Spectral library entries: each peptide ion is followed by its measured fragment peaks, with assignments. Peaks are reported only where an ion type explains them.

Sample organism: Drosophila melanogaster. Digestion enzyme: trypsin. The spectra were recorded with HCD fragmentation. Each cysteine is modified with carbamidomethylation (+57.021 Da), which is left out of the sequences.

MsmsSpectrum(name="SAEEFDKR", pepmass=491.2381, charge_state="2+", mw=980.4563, peaks=[(102.056, 162, "imm E"), (120.081, 87, "imm F"), (131.082, 874, "a2"), (159.077, 663, "b2"), (173.093, 52, "internal-AE-CO"), (175.120, 271, "y1"), (201.088, 83, "internal-AE"), (231.098, 43, "internal-EE-CO"), (241.083, 66, "internal-EE-H2O"), (259.093, 95, "internal-EE"), (270.110, 30, "b3-H2O"), (283.159, 28, "y4++"), (286.188, 30, "y2-NH3"), (288.120, 151, "b3"), (303.215, 999, "y2"), (338.675, 59, "y5-H2O++"), (347.680, 39, "y5++"), (403.197, 280, "y6-H2O++"), (412.202, 121, "y6++"), (417.163, 56, "b4"), (418.242, 131, "y3"), (447.721, 133, "y7++"), (482.227, 28, "prec-H2O++"), (565.311, 367, "y4"), (676.345, 64, "y5-H2O"), (694.355, 550, "y5"), (805.387, 122, "y6-H2O"), (823.398, 690, "y6"), (894.436, 53, "y7")])
Assignment confidence: 99%